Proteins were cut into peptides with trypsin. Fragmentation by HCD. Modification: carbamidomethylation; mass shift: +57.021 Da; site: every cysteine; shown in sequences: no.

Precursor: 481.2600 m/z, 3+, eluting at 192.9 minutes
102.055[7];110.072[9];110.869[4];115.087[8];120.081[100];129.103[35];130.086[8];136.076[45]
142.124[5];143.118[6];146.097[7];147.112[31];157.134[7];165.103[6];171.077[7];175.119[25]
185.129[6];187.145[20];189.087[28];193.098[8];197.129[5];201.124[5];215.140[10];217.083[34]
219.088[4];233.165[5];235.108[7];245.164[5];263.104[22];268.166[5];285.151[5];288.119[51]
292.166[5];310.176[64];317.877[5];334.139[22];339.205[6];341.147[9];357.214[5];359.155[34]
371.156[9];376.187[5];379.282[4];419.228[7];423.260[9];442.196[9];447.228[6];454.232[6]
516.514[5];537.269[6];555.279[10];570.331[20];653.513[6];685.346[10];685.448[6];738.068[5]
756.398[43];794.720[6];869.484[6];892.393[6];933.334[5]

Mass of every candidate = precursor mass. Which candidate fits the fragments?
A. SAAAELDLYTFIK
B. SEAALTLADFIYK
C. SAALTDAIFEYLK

B, namely SEAALTLADFIYK.

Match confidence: secure, 99%
Peak labels:
m/z 147.11: y1
m/z 310.18: y2
m/z 423.26: y3
m/z 570.33: y4
m/z 685.35: y5
m/z 756.40: y6
m/z 869.48: y7
m/z 217.08: b2
m/z 288.12: b3
m/z 359.16: b4
m/z 129.10: y1-H2O
m/z 130.09: y1-NH3
m/z 292.17: y2-H2O
m/z 341.15: b4-H2O
m/z 454.23: b5-H2O
m/z 555.28: b6-H2O
m/z 189.09: a2
m/z 157.13: internal AL-CO
m/z 185.13: internal AL
m/z 187.15: internal LT-CO
m/z 197.13: internal LT-H2O
m/z 215.14: internal LT
m/z 235.11: internal DF-CO
m/z 263.10: internal DF
m/z 334.14: internal ADF
m/z 357.21: internal AALT
m/z 376.19: internal DFI
m/z 102.06: imm E
m/z 120.08: imm F
m/z 136.08: imm Y